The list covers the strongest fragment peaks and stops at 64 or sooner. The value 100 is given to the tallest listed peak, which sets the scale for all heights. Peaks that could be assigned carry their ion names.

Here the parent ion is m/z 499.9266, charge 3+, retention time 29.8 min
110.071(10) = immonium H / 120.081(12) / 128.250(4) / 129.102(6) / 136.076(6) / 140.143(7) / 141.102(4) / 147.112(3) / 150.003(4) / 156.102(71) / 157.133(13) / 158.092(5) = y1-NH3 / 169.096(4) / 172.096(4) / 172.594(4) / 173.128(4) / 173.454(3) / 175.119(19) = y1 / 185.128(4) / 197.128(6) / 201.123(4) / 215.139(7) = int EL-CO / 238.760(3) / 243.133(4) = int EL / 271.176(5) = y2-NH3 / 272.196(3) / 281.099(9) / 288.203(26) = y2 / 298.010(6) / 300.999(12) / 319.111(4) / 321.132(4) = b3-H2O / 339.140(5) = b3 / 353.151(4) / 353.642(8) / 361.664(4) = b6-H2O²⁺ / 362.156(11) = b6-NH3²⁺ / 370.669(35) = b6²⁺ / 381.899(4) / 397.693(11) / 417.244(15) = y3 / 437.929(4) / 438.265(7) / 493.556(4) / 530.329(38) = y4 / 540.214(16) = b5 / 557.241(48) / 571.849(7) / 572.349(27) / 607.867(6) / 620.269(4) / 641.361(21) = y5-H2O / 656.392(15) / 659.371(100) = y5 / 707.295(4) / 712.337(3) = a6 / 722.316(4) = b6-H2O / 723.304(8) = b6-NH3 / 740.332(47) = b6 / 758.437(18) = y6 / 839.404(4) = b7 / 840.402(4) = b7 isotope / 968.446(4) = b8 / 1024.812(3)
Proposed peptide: NSHSNK(+72.02)VELELR (probable)
Formula: C62H104N20O23 | Monoisotopic mass: 1496.7583 Da | Intensity explained: 54% | Bond coverage: 8 of 11 | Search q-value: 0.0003 | From protein: LOW QUALITY PROTEIN: vitellogenin (LOC113214498, A0A6J1T7S5)

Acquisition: Sample from Frankliniella sp. BIOUG14947-G11. Experimental condition: material: whole insect; extract: anti-lactyllysine immunoaffinity enrichment. The enzyme used for digestion was trypsin. For these measurements the instrument was Q Exactive HF and fragmentation was done by HCD.